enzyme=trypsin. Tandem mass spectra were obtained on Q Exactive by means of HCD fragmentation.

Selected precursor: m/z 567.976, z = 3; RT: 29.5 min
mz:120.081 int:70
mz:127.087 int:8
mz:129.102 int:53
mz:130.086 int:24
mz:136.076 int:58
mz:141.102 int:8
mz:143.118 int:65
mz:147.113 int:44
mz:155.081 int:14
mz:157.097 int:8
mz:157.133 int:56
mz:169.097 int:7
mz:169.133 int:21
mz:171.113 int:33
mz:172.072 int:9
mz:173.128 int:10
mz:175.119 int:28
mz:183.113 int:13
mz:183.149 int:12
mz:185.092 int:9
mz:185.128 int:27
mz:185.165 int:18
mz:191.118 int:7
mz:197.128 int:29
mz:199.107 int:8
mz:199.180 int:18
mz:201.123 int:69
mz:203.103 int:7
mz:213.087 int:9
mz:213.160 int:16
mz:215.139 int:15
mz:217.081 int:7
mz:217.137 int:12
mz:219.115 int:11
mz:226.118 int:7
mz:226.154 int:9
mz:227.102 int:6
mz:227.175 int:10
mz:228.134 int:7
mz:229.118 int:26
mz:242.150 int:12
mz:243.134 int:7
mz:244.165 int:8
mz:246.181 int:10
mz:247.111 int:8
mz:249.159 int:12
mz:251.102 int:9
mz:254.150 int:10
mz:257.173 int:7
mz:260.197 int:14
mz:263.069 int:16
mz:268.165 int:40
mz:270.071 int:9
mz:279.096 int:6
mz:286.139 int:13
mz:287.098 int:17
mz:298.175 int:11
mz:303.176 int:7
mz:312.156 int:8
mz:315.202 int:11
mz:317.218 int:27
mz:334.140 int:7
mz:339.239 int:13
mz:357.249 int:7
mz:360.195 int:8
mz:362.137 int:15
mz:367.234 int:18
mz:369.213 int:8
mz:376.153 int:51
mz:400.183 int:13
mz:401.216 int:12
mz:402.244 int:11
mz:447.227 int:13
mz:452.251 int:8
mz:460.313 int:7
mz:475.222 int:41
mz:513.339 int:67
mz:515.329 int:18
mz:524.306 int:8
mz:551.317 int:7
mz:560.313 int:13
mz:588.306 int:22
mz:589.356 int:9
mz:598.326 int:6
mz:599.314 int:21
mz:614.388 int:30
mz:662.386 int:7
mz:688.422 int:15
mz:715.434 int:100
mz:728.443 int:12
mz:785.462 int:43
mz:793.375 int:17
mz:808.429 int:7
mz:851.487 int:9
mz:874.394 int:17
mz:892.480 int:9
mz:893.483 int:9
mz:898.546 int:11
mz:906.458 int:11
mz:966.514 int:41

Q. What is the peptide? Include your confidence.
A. LDM(+15.99)VLGNDITTPVAVK
Conf.: 0.99

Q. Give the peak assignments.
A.
y7 715.434
a2 201.123
y5 513.339
y1-H2O 129.102
b3 376.153
y1 147.113
b4 475.222
internal PVA 268.165
y6 614.388
y3 317.218
b2 229.118
y1-NH3 130.086
b5 588.306
internal PVAV 367.234
b8 874.394
internal GND 287.098
internal DM(+15.99)V 362.137
a4 447.227
internal LGND 400.183
a5 560.313
internal TPV 298.175
y2 246.181
b5-CH4SO 524.306
b3-CH4SO 312.156
internal TPVA 369.213
internal M(+15.99)VL 360.195
y5 2+ 257.173

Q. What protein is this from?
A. 3-isopropylmalate dehydratase large subunit (leuC, A3DHI4, Acetivibrio thermocellus), residues 29 to 44.